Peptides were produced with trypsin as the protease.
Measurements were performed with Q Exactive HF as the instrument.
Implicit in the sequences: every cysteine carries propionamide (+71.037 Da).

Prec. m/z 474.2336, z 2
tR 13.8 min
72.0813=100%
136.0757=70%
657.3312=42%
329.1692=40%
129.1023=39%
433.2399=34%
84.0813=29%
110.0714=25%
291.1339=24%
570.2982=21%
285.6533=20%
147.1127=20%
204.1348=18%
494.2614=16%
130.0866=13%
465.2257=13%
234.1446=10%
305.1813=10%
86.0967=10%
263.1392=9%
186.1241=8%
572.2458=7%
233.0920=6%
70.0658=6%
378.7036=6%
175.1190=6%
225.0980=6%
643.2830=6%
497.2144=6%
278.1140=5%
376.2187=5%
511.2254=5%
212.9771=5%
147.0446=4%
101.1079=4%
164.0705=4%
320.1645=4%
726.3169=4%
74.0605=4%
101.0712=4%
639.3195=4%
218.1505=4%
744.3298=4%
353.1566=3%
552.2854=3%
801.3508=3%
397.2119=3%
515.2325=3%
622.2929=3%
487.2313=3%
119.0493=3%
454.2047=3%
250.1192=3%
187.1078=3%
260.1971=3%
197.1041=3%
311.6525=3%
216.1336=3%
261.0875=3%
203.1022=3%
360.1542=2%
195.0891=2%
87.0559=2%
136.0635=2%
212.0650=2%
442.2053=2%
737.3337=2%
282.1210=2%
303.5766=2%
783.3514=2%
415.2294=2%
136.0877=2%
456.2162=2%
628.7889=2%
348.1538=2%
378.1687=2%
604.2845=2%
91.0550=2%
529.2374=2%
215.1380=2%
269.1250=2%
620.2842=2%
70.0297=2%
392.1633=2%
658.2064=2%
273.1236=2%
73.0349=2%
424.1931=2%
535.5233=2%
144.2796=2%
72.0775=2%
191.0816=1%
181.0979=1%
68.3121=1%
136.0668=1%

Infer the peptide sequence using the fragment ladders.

Precursor record: m/z 474.2336 | charge 2+ | neutral mass 946.453 Da.

The y-ion series, read from the C-terminus, with a start of 19.018 (water plus a proton):
y1 147.1127: +128.0949 = K
y2 204.1348: +57.0221 = G
y3 305.1813: +101.0465 = T
y4 376.2187: +71.0374 = A
y5 433.2399: +57.0212 = G
y6 570.2982: +137.0583 = H
y7 657.3312: +87.0330 = S
Taking the last y ion from MH+ leaves 290.13 = a gap (residues unknown)

We read the b series from the N-terminus, starting from a proton (1.007):
b? 291.1339: +290.1266 = a gap (residues unknown)
b? 378.1687: +87.0348 = S
b? 572.2458: +194.0771 = a gap that may be G + H (this step gives no order)
b? 643.2830: +71.0372 = A
b? 744.3298: +101.0468 = T
b? 801.3508: +57.0210 = G
MH+ less water exceeds the last b ion by 128.10, corresponding to K

Reading, N- to C-terminus: [290.1266]SHGATGK (unresolved stretches are given as masses).

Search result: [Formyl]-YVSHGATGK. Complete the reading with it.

The gap of 290.1266 is [Formyl]-YV, calculated 290.127.
Peptide mass: 946.451 Da (calculated).

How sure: 85%
Fragment annotation: imm V 72.0813, imm Y 136.0757, y7 657.3312, y7++ 329.1692, y1-H2O 129.1023, y5 433.2399, imm K-NH3 84.0813, imm H 110.0714, b2 291.1339, y6 570.2982, y6++ 285.6533, y1 147.1127, y2 204.1348, y1-NH3 130.0866, prec-H2O++ 465.2257, y3 305.1813, a2 263.1392, y2-H2O 186.1241, b5 572.2458, y8++ 378.7036, int(SH) 225.0980, b6 643.2830, b4-H2O 497.2144, y4 376.2187, imm K 101.1079, a1 164.0705, y7-H2O++ 320.1645, b7-H2O 726.3169, imm T 74.0605, y7-H2O 639.3195, b7 744.3298, int(SHGA) 353.1566, y6-H2O 552.2854, b8 801.3508, y2-NH3 187.1078, int(SH-CO) 197.1041, b3-H2O 360.1542, int(HG) 195.0891, int(SHG) 282.1210, y5-H2O 415.2294, b3 378.1687, b2-H2O 273.1236